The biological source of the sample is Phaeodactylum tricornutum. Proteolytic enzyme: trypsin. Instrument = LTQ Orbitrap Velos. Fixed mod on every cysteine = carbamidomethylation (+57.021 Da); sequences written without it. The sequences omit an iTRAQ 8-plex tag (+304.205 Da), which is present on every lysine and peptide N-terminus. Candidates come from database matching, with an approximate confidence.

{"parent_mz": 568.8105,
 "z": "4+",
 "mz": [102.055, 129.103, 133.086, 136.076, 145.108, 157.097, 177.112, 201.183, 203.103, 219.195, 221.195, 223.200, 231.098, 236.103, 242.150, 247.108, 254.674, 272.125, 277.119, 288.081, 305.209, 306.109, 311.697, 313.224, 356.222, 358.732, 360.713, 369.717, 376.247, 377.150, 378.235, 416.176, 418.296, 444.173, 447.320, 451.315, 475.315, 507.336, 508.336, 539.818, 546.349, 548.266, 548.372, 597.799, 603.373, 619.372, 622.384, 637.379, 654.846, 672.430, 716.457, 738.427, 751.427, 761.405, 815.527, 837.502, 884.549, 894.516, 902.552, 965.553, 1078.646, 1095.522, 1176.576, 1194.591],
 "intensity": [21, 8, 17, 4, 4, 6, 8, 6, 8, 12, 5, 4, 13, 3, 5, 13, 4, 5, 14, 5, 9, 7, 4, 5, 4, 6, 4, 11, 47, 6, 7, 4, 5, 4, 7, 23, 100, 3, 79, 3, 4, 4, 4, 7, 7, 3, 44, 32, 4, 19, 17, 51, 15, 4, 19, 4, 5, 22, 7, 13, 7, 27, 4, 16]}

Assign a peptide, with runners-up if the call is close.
{"AVFEGDDGVLAGVTEGK": 0.99}

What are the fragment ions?
immonium E at 102.055, int(GV-CO) at 129.103, int(GV) at 157.097, int(TE-CO) at 203.103, int(TE) at 231.098, int(LAG) at 242.150, y2++ at 254.674, int(DGV) at 272.125, int(FE) at 277.119, int(GDD) at 288.081, intact tag at 305.209, y4-H2O++ at 360.713, y4++ at 369.717, b1 at 376.247, a2 at 447.320, y1 at 451.315, b2 at 475.315, y2 at 508.336, y8++ at 539.818, y3-H2O at 619.372, b3 at 622.384, y3 at 637.379, y4 at 738.427, b4 at 751.427, y13++ at 761.405, y5 at 837.502, y6 at 894.516, y7 at 965.553, y8 at 1078.646, b8 at 1095.522, b9-H2O at 1176.576, b9 at 1194.591

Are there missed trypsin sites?
No.